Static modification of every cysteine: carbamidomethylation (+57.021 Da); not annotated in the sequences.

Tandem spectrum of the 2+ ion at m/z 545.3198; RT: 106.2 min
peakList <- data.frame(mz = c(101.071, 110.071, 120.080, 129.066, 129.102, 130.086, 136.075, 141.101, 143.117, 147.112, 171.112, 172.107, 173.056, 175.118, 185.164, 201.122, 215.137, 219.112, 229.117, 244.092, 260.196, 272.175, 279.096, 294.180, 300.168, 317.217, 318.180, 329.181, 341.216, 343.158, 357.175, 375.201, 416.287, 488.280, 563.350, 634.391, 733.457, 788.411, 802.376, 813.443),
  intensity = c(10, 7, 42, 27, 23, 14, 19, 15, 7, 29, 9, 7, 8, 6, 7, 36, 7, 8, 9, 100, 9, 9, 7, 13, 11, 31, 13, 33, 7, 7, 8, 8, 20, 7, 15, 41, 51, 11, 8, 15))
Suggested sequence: AGDIVAFVGLK - firm
PTMs: none | Molecular formula: C51H84N12O14 | Precursor error: +1.9 ppm | Cleavages seen: 9 of 10 | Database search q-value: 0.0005 | Order not fixed by the main ion series: A1-G2
Labelled peaks: 101.071 [a(2)], 120.080 [imm F], 129.066 [b(2)], 129.102 [y(1)-H2O], 130.086 [y(1)-NH3], 143.117 [int(VA-CO)], 147.112 [y(1)], 171.112 [int(VA)], 173.056 [int(GD)], 201.122 [int(DI-CO)], 219.112 [int(AF)], 229.117 [int(DI)], 244.092 [b(3)], 260.196 [y(2)], 317.217 [y(3)], 318.180 [int(VAF)], 329.181 [a(4)], 357.175 [b(4)], 375.201 [int(AFVG)], 416.287 [y(4)], 563.350 [y(5)], 634.391 [y(6)], 733.457 [y(7)]

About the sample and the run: Digest: trypsin. The instrument was Q Exactive, and the fragmentation method was HCD.